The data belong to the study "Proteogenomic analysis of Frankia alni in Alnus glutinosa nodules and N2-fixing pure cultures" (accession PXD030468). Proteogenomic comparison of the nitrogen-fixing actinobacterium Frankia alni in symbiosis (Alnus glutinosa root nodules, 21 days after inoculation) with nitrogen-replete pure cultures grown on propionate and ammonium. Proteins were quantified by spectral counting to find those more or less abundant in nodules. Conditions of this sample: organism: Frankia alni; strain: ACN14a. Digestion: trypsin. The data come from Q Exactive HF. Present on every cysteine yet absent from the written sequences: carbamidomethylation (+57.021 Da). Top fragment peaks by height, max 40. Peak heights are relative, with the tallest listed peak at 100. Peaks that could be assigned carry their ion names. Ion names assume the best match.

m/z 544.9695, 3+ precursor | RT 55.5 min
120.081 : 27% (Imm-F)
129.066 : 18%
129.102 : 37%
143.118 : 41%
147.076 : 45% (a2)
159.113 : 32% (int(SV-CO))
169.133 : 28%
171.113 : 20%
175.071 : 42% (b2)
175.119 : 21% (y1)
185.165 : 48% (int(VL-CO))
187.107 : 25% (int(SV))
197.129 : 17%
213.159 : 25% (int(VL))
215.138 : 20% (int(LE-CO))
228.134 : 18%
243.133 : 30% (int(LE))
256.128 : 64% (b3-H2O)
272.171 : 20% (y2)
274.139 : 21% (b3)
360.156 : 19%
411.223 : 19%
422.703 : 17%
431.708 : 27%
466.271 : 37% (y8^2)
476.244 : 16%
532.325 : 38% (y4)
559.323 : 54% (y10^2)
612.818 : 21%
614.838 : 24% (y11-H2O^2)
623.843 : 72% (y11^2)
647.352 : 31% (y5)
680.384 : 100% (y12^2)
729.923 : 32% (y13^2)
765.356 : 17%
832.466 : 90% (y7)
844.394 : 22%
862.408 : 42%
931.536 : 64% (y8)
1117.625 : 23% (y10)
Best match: SSVLESVVGKDFLPR (99%)
Modifications: none
Error: -1.0 ppm
Bond coverage: 10 of 14
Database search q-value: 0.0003
Precursor neutral mass: 1631.887 Da
Order not fixed by the main ion series: S6-V7, G9-K10, F12-L13